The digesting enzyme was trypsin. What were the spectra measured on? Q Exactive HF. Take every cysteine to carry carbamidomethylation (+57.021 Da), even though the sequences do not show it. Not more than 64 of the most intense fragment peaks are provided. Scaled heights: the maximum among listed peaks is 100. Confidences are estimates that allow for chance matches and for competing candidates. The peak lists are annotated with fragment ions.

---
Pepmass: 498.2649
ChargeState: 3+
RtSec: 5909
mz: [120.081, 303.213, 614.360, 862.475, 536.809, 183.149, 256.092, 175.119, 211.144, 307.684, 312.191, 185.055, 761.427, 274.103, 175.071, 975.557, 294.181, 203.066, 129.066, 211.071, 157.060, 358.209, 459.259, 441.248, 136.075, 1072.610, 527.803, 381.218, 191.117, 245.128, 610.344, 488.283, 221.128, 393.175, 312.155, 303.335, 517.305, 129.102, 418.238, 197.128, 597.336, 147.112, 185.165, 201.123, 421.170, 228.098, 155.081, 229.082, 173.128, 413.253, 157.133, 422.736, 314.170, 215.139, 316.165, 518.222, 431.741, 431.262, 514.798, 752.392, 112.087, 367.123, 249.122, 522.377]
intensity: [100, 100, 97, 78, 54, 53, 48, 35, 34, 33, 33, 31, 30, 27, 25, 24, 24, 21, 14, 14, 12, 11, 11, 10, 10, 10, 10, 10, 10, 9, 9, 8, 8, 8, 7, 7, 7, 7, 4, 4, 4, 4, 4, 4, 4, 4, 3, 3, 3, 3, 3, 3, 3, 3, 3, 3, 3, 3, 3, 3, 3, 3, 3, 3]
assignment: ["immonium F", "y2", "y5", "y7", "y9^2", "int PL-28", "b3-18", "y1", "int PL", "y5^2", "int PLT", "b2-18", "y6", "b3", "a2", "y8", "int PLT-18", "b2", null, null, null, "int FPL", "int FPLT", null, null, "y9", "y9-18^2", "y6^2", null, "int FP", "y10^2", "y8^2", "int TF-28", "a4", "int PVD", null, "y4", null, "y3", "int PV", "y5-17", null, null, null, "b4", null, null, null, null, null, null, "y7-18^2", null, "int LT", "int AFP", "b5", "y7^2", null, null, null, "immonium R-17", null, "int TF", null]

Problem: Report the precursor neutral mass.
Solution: Neutral mass = 3 × (m/z − 1.00728) = 1491.773 Da.

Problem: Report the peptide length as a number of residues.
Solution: 13 amino acid residues.

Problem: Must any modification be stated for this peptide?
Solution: Yes, report deamidation on N1.

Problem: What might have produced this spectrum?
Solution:
#1 N[+0.9840]SAFPLTFPVDKR, probability 99%